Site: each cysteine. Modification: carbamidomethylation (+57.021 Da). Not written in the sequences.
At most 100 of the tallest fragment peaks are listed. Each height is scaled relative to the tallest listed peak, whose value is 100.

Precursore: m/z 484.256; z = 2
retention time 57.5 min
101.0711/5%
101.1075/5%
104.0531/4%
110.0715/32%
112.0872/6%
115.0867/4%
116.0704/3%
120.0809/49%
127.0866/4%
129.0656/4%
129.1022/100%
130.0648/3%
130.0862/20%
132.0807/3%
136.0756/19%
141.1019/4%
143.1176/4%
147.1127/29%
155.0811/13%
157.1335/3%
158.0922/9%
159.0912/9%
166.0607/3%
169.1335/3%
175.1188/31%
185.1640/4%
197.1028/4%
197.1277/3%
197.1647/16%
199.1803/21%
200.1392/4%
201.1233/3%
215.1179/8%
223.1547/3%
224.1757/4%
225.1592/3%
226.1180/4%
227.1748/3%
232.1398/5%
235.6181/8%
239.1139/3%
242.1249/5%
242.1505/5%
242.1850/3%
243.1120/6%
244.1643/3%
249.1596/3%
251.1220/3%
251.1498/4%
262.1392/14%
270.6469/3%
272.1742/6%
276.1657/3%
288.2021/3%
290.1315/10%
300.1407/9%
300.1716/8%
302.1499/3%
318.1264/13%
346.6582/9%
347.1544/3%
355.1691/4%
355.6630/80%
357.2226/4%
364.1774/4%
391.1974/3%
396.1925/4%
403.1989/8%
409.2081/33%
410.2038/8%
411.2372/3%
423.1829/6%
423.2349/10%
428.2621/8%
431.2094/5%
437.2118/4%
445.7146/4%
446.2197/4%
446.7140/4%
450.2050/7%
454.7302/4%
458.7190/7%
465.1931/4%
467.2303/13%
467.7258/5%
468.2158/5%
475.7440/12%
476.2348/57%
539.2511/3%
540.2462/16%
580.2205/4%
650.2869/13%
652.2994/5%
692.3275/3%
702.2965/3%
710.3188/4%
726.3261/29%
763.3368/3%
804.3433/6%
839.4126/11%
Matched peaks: 147.1127 y1 +K | 262.1392 y2 +D | 409.2081 y3 +F | 540.2462 y4 +M | 726.3261 y5 +W | 839.4126 y6 +I | 242.1850 b2 +KI | 428.2621 b3 +W | 129.1022 y1-H2O | 130.0862 y1-NH3 | 391.1974 y3-H2O | 224.1757 b2-H2O | 225.1592 b2-NH3 | 411.2372 b3-NH3 | 101.1075 a1 | 475.7440 precursor-NH3(2+) | 431.2094 IWM internal | 465.1931 WMF internal | 580.2205 WMFD internal | 104.0531 imm(M) | 120.0809 imm(F) | 159.0912 imm(W)
Matches:
* KIWMFDK (99%)
Modified residues: none
Calculated monoisotopic mass: 966.4997 Da
Bond coverage: 6 of 6
Source protein: NAD-dependent malic enzyme, mitochondrial (ME2, P23368)
Observed mass: 966.497 Da

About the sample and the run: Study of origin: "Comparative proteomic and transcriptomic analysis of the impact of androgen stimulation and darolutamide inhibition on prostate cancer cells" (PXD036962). The material is from Homo sapiens. Experimental condition: strain: VCaP; material: prostate cancer cell line. Peptides were produced with trypsin as the protease. Measured on Q Exactive Plus (HCD).